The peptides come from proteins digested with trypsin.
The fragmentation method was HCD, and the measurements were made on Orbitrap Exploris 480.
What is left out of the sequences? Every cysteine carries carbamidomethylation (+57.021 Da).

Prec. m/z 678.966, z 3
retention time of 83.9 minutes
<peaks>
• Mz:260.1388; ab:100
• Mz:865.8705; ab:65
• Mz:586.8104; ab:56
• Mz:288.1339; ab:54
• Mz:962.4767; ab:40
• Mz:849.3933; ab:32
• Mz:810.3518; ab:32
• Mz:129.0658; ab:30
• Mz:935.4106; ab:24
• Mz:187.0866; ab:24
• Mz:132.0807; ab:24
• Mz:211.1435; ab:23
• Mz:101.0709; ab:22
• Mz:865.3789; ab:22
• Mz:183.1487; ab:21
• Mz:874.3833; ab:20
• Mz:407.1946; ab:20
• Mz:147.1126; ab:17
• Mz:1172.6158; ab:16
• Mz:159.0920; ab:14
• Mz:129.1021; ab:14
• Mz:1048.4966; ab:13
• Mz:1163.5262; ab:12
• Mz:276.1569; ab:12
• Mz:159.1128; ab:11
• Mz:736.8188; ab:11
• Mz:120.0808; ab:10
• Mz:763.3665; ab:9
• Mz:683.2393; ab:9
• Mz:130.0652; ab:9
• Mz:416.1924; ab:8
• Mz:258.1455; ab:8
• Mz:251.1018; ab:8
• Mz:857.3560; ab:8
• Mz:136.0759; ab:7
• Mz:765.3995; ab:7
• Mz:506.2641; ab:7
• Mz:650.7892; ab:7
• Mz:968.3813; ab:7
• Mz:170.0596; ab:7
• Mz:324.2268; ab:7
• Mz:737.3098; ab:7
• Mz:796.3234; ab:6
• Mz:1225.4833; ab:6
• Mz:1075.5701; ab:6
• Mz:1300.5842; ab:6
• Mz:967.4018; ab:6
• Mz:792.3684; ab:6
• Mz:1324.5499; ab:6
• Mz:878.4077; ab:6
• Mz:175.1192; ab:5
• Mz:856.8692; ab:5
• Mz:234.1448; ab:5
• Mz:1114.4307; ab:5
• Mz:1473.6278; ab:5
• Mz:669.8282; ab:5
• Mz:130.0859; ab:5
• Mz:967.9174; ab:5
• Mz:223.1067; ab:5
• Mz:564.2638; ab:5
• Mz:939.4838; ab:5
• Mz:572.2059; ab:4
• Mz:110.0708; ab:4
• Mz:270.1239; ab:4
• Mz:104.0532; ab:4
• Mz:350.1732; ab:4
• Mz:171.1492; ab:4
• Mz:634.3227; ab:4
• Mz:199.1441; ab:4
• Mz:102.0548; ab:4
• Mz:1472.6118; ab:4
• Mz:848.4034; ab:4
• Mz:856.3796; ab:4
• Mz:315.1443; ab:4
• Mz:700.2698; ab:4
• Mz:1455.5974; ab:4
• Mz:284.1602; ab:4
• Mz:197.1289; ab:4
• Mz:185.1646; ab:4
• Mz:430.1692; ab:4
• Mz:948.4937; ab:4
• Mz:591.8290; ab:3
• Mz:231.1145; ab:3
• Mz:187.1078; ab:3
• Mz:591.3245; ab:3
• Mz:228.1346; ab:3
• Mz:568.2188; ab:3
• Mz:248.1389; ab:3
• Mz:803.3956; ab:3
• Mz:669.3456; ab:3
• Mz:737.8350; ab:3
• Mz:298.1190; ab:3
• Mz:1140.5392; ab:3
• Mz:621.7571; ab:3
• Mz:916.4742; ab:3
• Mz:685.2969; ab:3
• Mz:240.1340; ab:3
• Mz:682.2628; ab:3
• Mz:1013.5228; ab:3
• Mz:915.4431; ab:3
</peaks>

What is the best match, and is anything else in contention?
TWQFGDHDLGDEQVMEK - 99%

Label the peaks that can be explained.
101.0709 → immonium Q
102.0548 → immonium E
104.0532 → immonium M
110.0708 → immonium H
120.0808 → immonium F
129.1021 → y1-H2O
130.0859 → y1-NH3
147.1126 → y1
159.0920 → immonium W
228.1346 → int QV
231.1145 → int VM
258.1455 → y2-H2O
260.1388 → a2
270.1239 → b2-H2O
276.1569 → y2
288.1339 → b2
315.1443 → int WQ
407.1946 → y3
416.1924 → b3
506.2641 → y4
634.3227 → y5
650.7892 → y11^2
736.8188 → y13^2
763.3665 → y6
810.3518 → y14^2
865.3789 → y15-H2O^2
865.8705 → y15-NH3^2
874.3833 → y15^2
935.4106 → y8
1048.4966 → y9
1163.5262 → y10
1300.5842 → y11
1455.5974 → y13-NH3
Probably co-isolated: SVPIIGIDSGADSK, 2+, precursor 679.86. Ions: b2 187.1078, y2 234.1448, b3 284.1602, y6 564.2638, y8 792.3684, y9 849.3933, y10 962.4767, y12 1172.6158